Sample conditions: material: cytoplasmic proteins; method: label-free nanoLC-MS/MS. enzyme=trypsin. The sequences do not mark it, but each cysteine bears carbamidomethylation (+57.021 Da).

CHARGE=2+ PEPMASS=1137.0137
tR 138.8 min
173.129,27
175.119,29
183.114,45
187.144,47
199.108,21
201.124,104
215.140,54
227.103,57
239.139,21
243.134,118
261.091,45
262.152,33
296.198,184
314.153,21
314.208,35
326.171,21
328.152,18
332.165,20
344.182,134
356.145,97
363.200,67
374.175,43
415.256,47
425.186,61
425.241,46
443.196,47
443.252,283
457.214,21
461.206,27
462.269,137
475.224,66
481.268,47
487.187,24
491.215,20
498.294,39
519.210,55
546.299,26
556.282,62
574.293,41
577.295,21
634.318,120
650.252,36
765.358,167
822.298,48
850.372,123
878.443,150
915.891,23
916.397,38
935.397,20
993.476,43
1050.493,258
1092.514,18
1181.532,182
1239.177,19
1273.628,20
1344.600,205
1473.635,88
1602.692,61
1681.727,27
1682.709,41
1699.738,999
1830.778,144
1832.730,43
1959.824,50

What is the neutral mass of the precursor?
2272.013 Da [(m/z − 1.00728) × 2].

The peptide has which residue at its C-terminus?
That is arginine (R).

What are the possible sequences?
VTIEMPEEYMGDIMGDVTSR (99%)

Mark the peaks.
173.129: a2, 175.119: y1, 183.114: b2-H2O, 187.144: internal-TI-CO, 199.108: internal-PE-CO, 201.124: b2, 215.140: internal-TI, 227.103: internal-PE, 243.134: internal-IE, 261.091: internal-EM, 262.152: y2, 296.198: b3-H2O, 314.208: b3, 326.171: internal-TIE-H2O, 344.182: internal-TIE, 356.145: internal-PEE, 363.200: y3, 374.175: internal-IEM, 415.256: a4, 425.241: b4-H2O, 443.252: b4, 462.269: y4, 475.224: internal-TIEM, 487.187: internal-EMPE, 519.210: internal-PEEY, 546.299: a5, 556.282: b5-H2O, 574.293: b5, 577.295: y5, 634.318: y6, 650.252: internal-PEEYM, 765.358: y7, 850.372: y15 2+, 878.443: y8, 915.891: y16 2+, 916.397: y16 2+ isotope, 993.476: y9, 1050.493: y10, 1181.532: y11, 1344.600: y12, 1473.635: y13, 1602.692: y14, 1681.727: y15-H2O, 1682.709: y15-NH3, 1699.738: y15, 1830.778: y16, 1959.824: y17

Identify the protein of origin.
Elongation factor G (fusA, P68790), residues 607 to 626 (not unique: other genes encoding it, 1).

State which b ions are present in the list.
b2, b3, b4 and b5.